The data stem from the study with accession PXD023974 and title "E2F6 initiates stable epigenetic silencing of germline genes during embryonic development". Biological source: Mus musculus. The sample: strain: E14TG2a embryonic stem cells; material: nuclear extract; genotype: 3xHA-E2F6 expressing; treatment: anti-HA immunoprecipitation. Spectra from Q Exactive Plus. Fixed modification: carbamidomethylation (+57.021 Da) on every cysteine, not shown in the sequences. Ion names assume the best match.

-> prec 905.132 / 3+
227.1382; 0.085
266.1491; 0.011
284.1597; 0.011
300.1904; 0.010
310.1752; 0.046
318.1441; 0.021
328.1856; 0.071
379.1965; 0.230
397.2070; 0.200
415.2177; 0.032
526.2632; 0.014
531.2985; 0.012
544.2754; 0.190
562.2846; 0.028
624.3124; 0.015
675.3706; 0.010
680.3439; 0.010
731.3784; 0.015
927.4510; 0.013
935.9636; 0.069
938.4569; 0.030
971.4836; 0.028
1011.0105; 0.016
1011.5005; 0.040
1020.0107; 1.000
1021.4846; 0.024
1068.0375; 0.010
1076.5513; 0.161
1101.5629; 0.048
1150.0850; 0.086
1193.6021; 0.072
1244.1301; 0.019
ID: unassigned
Measured neutral mass: 2712.374 Da